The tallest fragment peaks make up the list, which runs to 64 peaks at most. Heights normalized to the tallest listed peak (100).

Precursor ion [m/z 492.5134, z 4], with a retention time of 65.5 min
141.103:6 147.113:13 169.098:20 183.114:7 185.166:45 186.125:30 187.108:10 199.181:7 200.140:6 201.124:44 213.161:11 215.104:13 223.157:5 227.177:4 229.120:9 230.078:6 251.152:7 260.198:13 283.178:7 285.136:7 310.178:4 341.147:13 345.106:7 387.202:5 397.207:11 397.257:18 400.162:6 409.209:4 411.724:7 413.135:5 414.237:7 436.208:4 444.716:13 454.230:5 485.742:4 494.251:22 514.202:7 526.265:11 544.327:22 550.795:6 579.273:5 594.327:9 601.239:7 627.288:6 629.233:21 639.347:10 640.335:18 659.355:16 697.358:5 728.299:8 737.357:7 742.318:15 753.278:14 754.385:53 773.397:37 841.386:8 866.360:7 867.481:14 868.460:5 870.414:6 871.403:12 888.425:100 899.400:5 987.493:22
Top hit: DLK(+57.02)PENILVDNDFHIK (0.60) or (+57.02)-DLKPENILVDNDFHIK (0.10)
These differ only in where the modification sits.
Observed mass: 1966.024 Da
Fragment assignments for the leading candidate:
ion	m/z
y1	147.11
LV-CO internal	185.17
VD-CO internal	187.11
IL-CO internal	199.18
a2	201.12
LV internal	213.16
VD internal	215.10
HI-CO internal	223.16
IL internal	227.18
b2	229.12
DN internal	230.08
HI internal	251.15
y2	260.20
K(+57.02)P internal	283.18
FH internal	285.14
PEN internal	341.15
DND internal	345.11
y6++	387.20
b3-NH3	397.21
y3	397.26
DFH internal	400.16
b3	414.24
y7++	444.72
PENI internal	454.23
y8-NH3++	485.74
y8++	494.25
K(+57.02)PEN internal	526.27
y4	544.33
y9++	550.80
b5	640.34
y5	659.36
b6-NH3	737.36
y6	773.40
y7-H2O	870.41
y7-NH3	871.40
y7	888.43
y8	987.49

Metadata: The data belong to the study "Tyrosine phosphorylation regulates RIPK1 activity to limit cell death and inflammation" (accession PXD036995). The sample under study is from Homo sapiens. The study asks how tyrosine phosphorylation of RIPK1 regulates TNF-induced cell death and inflammation. For the proteomics part, Flag-tagged human RIPK1 was overexpressed in HEK293T cells and immunoprecipitated to identify associated proteins, including candidate kinases, by LC-MS/MS of excised gel bands. The sample: strain: HEK293T; material: cells; genotype: overexpression of Flag-tagged human RIPK1; treatment: anti-Flag pull-down of Flag-RIPK1; extract: anti-Flag immunoprecipitate, in-gel tryptic digest. Digestion of the proteins employed trypsin. Recorded with HCD fragmentation (instrument: Orbitrap Fusion).